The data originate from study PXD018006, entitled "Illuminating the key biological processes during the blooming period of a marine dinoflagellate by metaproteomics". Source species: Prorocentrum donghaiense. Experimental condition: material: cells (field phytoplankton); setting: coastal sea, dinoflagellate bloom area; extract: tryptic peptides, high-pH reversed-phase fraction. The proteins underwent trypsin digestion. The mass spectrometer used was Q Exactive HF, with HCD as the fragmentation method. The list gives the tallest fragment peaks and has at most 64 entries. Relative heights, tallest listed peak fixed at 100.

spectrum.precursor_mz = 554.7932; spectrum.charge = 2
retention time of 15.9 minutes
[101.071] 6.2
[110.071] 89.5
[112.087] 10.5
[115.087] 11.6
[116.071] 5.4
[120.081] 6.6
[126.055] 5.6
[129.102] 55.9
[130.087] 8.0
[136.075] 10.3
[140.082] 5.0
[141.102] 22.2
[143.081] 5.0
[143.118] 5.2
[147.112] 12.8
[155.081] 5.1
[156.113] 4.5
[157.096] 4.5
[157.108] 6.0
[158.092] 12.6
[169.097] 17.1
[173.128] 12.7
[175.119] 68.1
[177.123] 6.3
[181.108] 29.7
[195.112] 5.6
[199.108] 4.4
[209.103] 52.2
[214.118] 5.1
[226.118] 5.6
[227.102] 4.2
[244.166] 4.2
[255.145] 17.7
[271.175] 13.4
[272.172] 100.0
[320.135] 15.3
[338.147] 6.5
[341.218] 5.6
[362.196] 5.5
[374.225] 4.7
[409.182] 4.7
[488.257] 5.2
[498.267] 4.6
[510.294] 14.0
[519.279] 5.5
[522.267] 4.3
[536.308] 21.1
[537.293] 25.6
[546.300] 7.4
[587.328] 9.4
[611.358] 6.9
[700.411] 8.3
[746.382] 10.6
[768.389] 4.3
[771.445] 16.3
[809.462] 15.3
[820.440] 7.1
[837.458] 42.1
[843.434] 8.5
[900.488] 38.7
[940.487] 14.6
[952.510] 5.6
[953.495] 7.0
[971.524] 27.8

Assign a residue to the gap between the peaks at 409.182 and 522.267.
It works out to 113.085, which fits leucine or isoleucine (L/I) (residue mass 113.084).

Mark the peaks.
110.071: imm(H); 112.087: imm(R-NH3); 157.108: y1-H2O; 158.092: y1-NH3; 175.119: y1; 181.108: a2; 209.103: b2; 320.135: b3-H2O; 338.147: b3; 409.182: b4; 488.257: y5; 522.267: b5; 587.328: y6; 700.411: y7; 771.445: y8; 900.488: y9; 971.524: y10

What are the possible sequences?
{"HAEALVNAAGR": 0.90}